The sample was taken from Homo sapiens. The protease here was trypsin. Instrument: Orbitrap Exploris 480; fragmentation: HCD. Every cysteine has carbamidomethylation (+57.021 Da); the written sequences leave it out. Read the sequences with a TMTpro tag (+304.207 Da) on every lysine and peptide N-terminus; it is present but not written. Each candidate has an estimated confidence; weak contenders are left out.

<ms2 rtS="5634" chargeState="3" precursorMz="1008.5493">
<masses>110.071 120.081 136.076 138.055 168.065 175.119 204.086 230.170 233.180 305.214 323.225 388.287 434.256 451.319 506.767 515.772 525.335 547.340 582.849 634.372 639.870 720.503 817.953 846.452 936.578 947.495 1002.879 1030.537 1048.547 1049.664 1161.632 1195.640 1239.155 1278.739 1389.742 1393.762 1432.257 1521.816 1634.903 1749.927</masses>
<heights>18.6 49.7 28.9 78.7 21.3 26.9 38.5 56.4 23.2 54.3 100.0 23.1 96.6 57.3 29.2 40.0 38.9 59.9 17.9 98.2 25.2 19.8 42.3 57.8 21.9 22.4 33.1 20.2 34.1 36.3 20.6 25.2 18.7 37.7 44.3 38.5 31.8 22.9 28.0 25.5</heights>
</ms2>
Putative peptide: EISPDTTLLDLQN(+0.98)NDISELRK (prob. 98%)
PTMs: deamidation on N13 | Theoretical neutral mass: 3022.6320 Da | Bond coverage: 17 of 20 | Protein's organism: Homo sapiens | Measured neutral mass: 3022.626 Da | Stretches of unproven order: P4-D5, S17-E18, L19-R20
Marked peaks: y1 +K = 451.319, y3 +LR = 720.503, y5 +SE = 936.578, y6 +I = 1049.664, y6 2+ = 525.335, y7 2+ +D = 582.849, y8 +N = 1278.739, y8 2+ = 639.870, y9 +N(+0.98) = 1393.762, y10 +Q = 1521.816, y11 +L = 1634.903, y11 2+ = 817.953, y12 +D = 1749.927, y18 2+ = 1195.640, y19 2+ +S = 1239.155, b1 +E = 434.256, b2 +I = 547.340, b3 +S = 634.372, b5 +PD = 846.452, b6 +T = 947.495, b7 +T = 1048.547, b8 +L = 1161.632, b10 +LD = 1389.742, b7-H2O = 1030.537, precursor-NH3 3+ = 1002.879, whole tag = 305.214